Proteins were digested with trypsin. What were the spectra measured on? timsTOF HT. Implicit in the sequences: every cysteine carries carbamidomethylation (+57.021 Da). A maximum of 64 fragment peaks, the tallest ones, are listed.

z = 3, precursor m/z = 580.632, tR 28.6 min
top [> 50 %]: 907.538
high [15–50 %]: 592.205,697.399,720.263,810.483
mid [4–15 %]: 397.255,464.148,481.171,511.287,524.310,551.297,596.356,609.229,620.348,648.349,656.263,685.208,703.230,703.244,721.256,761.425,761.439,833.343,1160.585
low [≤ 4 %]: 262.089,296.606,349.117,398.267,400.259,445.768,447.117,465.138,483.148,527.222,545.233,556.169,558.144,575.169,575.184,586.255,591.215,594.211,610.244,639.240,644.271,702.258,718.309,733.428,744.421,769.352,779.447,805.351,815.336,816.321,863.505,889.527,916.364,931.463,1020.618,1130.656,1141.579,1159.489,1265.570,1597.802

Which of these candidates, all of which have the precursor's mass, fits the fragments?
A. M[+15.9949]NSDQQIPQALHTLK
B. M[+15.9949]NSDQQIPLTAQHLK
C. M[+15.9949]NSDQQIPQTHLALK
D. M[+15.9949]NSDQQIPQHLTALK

B.

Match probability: 99%
Fragment ions:
397.255: y3+ +HLK
596.356: y5+ +AQ
697.399: y6+ +T
810.483: y7+ +L
907.538: y8+ +P
1020.618: y9+ +I
262.089: b2+ +M[+15.9949]N
349.117: b3+ +S
464.148: b4+ +D
592.205: b5+ +Q
720.263: b6+ +Q
833.343: b7+ +I
889.527: y8-H2O+
1130.656: y10-H2O+
447.117: b4-NH3+
575.184: b5-NH3+
656.263: b6-CH4SO+
702.258: b6-H2O+
703.230: b6-NH3+
769.352: b7-CH4SO+
815.336: b7-H2O+
816.321: b7-NH3+
805.351: a7+
511.287: internal PLTAQ
648.349: internal PLTAQH